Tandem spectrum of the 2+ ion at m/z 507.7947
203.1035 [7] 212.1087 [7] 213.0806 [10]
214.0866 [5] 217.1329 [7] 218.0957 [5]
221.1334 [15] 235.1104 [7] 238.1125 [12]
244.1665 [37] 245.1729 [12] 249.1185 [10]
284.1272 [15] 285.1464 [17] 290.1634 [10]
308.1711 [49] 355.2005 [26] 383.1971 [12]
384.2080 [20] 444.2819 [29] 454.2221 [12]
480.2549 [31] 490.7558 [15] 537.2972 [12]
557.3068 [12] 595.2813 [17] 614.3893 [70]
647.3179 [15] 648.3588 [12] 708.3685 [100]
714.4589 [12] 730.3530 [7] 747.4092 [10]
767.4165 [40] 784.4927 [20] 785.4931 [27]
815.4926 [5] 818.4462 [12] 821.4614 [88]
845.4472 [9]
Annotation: y2 (244.1665) | y4 (444.2819) | y6 (614.3893) | y8 (784.4927) | b3-H2O (284.1272) | b4-H2O (383.1971) | b5-H2O (454.2221) | a2 (203.1035)
Top candidate: ETAVAVSLPK
Match probability: 0.90
Molecular formula: C45H79N11O15; Mass error: -0.9 ppm; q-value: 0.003; Source protein: Serpin H1 (serpinh1a, A0A8C7RQA0); Residues: 313-322; Species: Oncorhynchus mykiss; Stretches of unproven order: E1-T2, A3-V4, A5-V6, S7-L8, P9-K10

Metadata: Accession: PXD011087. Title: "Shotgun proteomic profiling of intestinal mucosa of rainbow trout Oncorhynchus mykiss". The origin of the sample is Oncorhynchus mykiss. Experimental condition: material: posterior intestinal mucosa; treatment: mock exposure (sterile tryptic soya broth); time: 3 days post exposure; extract: FASP tryptic digest. Proteolytic enzyme: trypsin. The mass spectrometer used for acquisition was TripleTOF 5600.